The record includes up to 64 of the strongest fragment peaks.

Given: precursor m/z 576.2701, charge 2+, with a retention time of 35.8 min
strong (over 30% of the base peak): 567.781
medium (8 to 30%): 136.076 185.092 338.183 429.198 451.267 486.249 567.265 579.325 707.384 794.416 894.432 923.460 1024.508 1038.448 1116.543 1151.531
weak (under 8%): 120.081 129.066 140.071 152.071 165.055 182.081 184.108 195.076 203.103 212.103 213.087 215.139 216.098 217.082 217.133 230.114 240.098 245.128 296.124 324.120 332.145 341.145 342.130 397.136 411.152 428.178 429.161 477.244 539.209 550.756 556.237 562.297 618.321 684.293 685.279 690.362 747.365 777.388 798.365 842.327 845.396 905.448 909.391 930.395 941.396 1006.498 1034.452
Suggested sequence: QEFEQRESV (prob. 90%)
Monoisotopic mass: 1150.5255 Da
Share of listed intensity explained: 16%
Backbone bonds with an ion: 4 of 8
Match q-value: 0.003
Protein: Centlein (CNTLN, Q9NXG0)
Precursor neutral mass: 1150.526 Da
Stretches of unproven order: Q1-E2, Q5-S8
What each peak is: 618.321 -> y5, 747.365 -> y6 +E, 894.432 -> y7 +F, 1034.452 -> b8, 240.098 -> b2-H2O, 930.395 -> b7-NH3, 230.114 -> a2, 567.265 -> parent-H2O^2, 1151.531 -> parent, 120.081 -> F immonium
Likely co-fragmented peptide: QTESQQIRY, charge 2, m/z 576.79; its peaks: 182.081 -> y1, 338.183 -> y2, 451.267 -> y3, 579.325 -> y4, 707.384 -> y5, 794.416 -> y6, 923.460 -> y7, 1024.508 -> y8

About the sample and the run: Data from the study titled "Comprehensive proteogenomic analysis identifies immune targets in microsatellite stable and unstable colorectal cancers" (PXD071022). The sample derives from Homo sapiens. Sample details: material: primary tumor tissue (large intestine); clinical group: mucinous adenocarcinoma; extract: HLA class I peptides (W6/32 immunoprecipitation). Protease: none. Instrument for these spectra: Orbitrap Ascend.